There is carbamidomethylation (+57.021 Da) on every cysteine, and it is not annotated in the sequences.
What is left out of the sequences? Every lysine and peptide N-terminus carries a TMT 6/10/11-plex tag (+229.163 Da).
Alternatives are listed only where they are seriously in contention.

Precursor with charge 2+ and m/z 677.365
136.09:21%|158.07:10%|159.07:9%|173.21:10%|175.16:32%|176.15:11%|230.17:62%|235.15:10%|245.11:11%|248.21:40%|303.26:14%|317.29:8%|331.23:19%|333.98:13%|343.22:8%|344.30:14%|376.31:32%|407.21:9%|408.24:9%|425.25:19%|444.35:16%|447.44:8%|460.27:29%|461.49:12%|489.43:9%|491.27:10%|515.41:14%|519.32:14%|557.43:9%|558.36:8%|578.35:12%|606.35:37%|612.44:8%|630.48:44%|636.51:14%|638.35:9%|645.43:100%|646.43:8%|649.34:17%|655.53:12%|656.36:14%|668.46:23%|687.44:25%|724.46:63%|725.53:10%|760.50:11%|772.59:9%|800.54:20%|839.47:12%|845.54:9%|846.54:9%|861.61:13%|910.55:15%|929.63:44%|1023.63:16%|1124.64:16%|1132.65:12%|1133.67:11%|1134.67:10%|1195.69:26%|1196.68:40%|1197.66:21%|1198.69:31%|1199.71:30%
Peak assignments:
immonium Y 136.09
y1 175.16
a1 303.26
b1 331.23
y3-NH3 408.24
y3 425.25
b2 444.35
b3 515.41
b4-H2O 612.44
b4 630.48
y5-H2O 649.34
parent-H2O²⁺ 668.46
b5 687.44
y6 724.46
y6 13C 725.53
b6 800.54
y7 839.47
y8 910.55
b7 929.63
y9 1023.63
Candidate sequences:
- TLADGLEYSR: 0.99
Mods: only the fixed ones | Theoretical neutral mass: 1352.7139 Da | Matched intensity: 36% | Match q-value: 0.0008 | Order not shown by the fragments: Y8-S9

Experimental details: Sample species: Homo sapiens. The digest was prepared with trypsin. Instrument used: Orbitrap Fusion. Fragmentation used: HCD. MS2 resolution: low (0.5 m/z tolerance).